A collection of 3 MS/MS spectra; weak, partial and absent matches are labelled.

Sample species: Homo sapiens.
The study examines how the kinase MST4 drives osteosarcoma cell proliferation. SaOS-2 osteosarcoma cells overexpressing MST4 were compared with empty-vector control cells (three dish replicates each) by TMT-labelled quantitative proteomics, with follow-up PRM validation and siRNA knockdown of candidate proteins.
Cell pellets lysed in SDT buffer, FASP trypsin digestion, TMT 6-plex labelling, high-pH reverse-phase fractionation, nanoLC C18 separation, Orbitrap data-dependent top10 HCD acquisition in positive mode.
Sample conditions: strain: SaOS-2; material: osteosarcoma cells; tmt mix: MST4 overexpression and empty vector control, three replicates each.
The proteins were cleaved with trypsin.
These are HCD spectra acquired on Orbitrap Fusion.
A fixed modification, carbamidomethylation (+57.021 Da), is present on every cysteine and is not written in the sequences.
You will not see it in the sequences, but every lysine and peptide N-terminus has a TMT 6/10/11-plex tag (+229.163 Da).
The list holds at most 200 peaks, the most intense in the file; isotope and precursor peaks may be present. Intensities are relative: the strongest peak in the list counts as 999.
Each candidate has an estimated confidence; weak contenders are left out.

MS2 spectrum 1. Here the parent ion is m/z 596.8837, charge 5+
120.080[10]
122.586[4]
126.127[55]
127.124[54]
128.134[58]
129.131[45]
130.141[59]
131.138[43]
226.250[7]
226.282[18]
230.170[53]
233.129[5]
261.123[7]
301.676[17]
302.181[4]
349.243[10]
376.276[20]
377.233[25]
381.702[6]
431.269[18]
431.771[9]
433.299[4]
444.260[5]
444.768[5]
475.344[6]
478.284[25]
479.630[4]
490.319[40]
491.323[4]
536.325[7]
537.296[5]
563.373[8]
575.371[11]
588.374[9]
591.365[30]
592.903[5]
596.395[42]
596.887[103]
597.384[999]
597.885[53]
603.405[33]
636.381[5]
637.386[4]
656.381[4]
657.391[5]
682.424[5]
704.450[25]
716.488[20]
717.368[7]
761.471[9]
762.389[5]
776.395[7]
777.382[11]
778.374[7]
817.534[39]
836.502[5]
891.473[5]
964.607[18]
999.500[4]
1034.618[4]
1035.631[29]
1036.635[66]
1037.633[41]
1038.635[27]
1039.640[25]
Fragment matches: -
Peptide call: not identified

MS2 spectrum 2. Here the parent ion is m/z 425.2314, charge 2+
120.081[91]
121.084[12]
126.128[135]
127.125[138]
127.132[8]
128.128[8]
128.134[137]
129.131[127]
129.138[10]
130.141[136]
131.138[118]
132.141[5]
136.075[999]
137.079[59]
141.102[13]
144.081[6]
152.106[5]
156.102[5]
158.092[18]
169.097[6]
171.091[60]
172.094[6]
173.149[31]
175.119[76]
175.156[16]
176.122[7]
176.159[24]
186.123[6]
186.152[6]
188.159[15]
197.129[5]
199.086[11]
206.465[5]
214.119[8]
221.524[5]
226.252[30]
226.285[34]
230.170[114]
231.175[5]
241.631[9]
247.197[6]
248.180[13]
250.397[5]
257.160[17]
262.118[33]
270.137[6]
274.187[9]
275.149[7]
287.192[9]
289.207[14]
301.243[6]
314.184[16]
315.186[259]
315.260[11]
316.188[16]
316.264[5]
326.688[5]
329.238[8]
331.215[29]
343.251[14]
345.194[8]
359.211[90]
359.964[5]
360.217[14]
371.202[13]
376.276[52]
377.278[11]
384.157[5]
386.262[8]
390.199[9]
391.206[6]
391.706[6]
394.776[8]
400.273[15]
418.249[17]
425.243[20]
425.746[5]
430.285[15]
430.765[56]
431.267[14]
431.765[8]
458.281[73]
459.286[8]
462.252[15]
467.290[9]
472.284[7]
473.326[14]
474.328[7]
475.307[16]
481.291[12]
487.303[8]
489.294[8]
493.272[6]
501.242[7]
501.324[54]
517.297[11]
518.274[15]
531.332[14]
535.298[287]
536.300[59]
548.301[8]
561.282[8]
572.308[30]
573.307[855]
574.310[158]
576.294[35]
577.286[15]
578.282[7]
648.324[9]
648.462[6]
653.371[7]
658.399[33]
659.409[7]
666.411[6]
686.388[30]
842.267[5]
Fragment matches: -
Peptide call: not identified

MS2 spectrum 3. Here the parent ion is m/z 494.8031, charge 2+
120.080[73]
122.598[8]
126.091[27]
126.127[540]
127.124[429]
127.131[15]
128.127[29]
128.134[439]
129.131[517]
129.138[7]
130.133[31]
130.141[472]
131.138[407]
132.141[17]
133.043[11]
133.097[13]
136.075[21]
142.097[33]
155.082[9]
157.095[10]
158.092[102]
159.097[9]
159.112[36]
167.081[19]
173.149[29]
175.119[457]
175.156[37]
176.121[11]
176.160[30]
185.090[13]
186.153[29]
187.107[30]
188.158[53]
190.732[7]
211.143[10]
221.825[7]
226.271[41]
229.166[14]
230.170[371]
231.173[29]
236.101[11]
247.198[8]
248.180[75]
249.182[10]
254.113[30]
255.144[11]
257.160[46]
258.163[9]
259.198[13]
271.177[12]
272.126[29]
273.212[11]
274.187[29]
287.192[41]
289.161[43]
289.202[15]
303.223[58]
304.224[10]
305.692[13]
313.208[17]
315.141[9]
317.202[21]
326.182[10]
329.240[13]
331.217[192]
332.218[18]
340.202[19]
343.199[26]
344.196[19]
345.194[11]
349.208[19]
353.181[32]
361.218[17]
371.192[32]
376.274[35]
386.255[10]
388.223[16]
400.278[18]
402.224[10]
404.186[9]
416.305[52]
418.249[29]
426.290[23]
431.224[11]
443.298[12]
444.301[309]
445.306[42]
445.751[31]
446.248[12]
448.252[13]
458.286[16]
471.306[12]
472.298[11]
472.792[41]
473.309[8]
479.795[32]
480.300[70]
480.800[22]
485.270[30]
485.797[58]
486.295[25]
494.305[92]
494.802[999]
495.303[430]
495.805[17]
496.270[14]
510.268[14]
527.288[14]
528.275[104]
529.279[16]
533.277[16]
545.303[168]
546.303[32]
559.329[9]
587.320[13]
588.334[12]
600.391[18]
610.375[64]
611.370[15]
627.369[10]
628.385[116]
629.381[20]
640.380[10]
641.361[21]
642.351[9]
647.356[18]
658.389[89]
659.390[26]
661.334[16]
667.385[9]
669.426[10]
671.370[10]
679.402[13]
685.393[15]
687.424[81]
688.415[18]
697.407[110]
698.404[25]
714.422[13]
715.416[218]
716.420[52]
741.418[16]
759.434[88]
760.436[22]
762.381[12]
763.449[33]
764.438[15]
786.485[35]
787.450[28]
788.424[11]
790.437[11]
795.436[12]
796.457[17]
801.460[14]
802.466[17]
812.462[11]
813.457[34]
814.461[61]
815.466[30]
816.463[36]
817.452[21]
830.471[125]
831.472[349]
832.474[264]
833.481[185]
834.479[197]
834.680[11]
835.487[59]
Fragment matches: 175.12 -> y(1) +R; 274.19 -> y(2) +V; 361.22 -> y(3) +S; 448.25 -> y(4) +S; 545.30 -> y(5) +P; 658.39 -> y(6) +L; 331.22 -> b(1) +T; 444.30 -> b(2) +L; 628.39 -> b(4) +PS; 715.42 -> b(5) +S; 158.09 -> y(1)-NH3; 257.16 -> y(2)-NH3; 344.20 -> y(3)-NH3; 431.22 -> y(4)-NH3; 527.29 -> y(5)-H2O; 528.28 -> y(5)-NH3; 640.38 -> y(6)-H2O; 641.36 -> y(6)-NH3; 426.29 -> b(2)-H2O; 610.38 -> b(4)-H2O; 697.41 -> b(5)-H2O; 303.22 -> a(1); 416.31 -> a(2); 600.39 -> a(4); 687.42 -> a(5); 485.80 -> prec-H2O^2; 494.80 -> prec^2; 157.10 -> int. PS-CO; 159.11 -> int. SV-CO; 167.08 -> int. PS-H2O; 185.09 -> int. PS; 187.11 -> int. SV; 211.14 -> int. LP; 254.11 -> int. PSS-H2O; 272.13 -> int. PSS; 371.19 -> int. PSSV; 230.17 -> intact tag; 126.13 -> reporter ion; 127.12 -> reporter ion; 127.13 -> reporter ion; 128.13 -> reporter ion; 128.13 -> reporter ion; 129.13 -> reporter ion; 129.14 -> reporter ion; 130.13 -> reporter ion; 130.14 -> reporter ion; 131.14 -> reporter ion; 132.14 -> reporter ion 13C; 159.10 -> y(1)-NH3 13C; 176.12 -> y(1) 13C; 231.17 -> intact tag 13C; 258.16 -> y(2)-NH3 13C; 304.22 -> a(1) 13C; 332.22 -> b(1) 13C; 445.31 -> b(2) 13C; 486.30 -> prec-H2O^2 13C; 495.30 -> prec^2 13C; 495.81 -> prec^2 13C2; 529.28 -> y(5)-NH3 13C; 546.30 -> y(5) 13C; 659.39 -> y(6) 13C; 698.40 -> b(5)-H2O 13C; 716.42 -> b(5) 13C
Peptide call: TLPSSVR - probable, 90%